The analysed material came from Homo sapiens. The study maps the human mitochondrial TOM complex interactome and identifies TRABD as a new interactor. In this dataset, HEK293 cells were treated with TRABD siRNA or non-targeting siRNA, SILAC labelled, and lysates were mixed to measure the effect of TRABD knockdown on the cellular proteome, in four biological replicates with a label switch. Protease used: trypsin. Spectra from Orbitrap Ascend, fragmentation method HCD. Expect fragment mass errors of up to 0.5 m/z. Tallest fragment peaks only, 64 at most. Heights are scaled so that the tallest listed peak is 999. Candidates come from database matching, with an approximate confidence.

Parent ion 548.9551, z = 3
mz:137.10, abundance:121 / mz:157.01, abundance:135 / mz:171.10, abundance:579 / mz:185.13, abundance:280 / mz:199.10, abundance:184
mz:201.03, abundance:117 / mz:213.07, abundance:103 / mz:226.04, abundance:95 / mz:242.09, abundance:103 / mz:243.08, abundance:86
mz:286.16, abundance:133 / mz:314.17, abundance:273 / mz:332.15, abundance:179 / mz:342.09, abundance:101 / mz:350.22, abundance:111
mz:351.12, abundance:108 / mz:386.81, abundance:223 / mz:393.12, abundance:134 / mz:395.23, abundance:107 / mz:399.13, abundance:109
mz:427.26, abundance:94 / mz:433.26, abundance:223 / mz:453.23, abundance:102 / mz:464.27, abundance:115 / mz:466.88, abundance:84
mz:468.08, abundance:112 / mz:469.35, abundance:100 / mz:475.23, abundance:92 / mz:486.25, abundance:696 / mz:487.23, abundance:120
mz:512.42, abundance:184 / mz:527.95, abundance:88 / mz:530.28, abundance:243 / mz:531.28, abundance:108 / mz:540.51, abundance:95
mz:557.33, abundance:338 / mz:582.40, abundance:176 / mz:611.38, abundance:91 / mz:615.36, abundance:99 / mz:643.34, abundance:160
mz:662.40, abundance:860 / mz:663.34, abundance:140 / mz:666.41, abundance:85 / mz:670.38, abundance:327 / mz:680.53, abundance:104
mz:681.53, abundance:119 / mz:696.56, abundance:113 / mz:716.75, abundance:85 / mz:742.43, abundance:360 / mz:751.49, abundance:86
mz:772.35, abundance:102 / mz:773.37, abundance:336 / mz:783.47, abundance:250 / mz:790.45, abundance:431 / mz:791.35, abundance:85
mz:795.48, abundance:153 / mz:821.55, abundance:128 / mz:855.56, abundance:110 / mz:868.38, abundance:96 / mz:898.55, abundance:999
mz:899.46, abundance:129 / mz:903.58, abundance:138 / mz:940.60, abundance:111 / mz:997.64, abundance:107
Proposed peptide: VIK[Label:13C(6)15N(2)]DFMIQGGDFTR[Label:13C(6)15N(4)], 99%
Modified residues: a heavy SILAC label on K3 and a heavy SILAC label on R14 | Molecular formula: C61[13C]12H115N13[15N]6O21S | Mass error: -1.6 ppm | Bonds covered: 9 of 13 | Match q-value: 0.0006 | Taxon: Homo sapiens
Explained peaks:
mz:137.10, abundance:121, annotation:? / mz:157.01, abundance:135, annotation:? / mz:171.10, abundance:579, annotation:? / mz:185.13, abundance:280, annotation:y1 / mz:199.10, abundance:184, annotation:?
mz:201.03, abundance:117, annotation:? / mz:213.07, abundance:103, annotation:? / mz:226.04, abundance:95, annotation:? / mz:242.09, abundance:103, annotation:? / mz:243.08, abundance:86, annotation:?
mz:286.16, abundance:133, annotation:y2 / mz:314.17, abundance:273, annotation:? / mz:332.15, abundance:179, annotation:? / mz:342.09, abundance:101, annotation:? / mz:350.22, abundance:111, annotation:?
mz:351.12, abundance:108, annotation:? / mz:386.81, abundance:223, annotation:? / mz:393.12, abundance:134, annotation:? / mz:395.23, abundance:107, annotation:? / mz:399.13, abundance:109, annotation:?
mz:427.26, abundance:94, annotation:? / mz:433.26, abundance:223, annotation:y3 / mz:453.23, abundance:102, annotation:? / mz:464.27, abundance:115, annotation:b4 / mz:466.88, abundance:84, annotation:?
mz:468.08, abundance:112, annotation:? / mz:469.35, abundance:100, annotation:? / mz:475.23, abundance:92, annotation:? / mz:486.25, abundance:696, annotation:? / mz:487.23, abundance:120, annotation:?
mz:512.42, abundance:184, annotation:? / mz:527.95, abundance:88, annotation:? / mz:530.28, abundance:243, annotation:y4-H2O / mz:531.28, abundance:108, annotation:? / mz:540.51, abundance:95, annotation:b10-H2O++
mz:557.33, abundance:338, annotation:? / mz:582.40, abundance:176, annotation:? / mz:611.38, abundance:91, annotation:b5 / mz:615.36, abundance:99, annotation:? / mz:643.34, abundance:160, annotation:?
mz:662.40, abundance:860, annotation:y6 / mz:663.34, abundance:140, annotation:y6 iso1 / mz:666.41, abundance:85, annotation:? / mz:670.38, abundance:327, annotation:? / mz:680.53, abundance:104, annotation:b12++
mz:681.53, abundance:119, annotation:? / mz:696.56, abundance:113, annotation:? / mz:716.75, abundance:85, annotation:? / mz:742.43, abundance:360, annotation:b6 / mz:751.49, abundance:86, annotation:?
mz:772.35, abundance:102, annotation:? / mz:773.37, abundance:336, annotation:y13++ / mz:783.47, abundance:250, annotation:? / mz:790.45, abundance:431, annotation:y7 / mz:791.35, abundance:85, annotation:y7 iso1
mz:795.48, abundance:153, annotation:? / mz:821.55, abundance:128, annotation:? / mz:855.56, abundance:110, annotation:b7 / mz:868.38, abundance:96, annotation:? / mz:898.55, abundance:999, annotation:?
mz:899.46, abundance:129, annotation:? / mz:903.58, abundance:138, annotation:y8 / mz:940.60, abundance:111, annotation:? / mz:997.64, abundance:107, annotation:?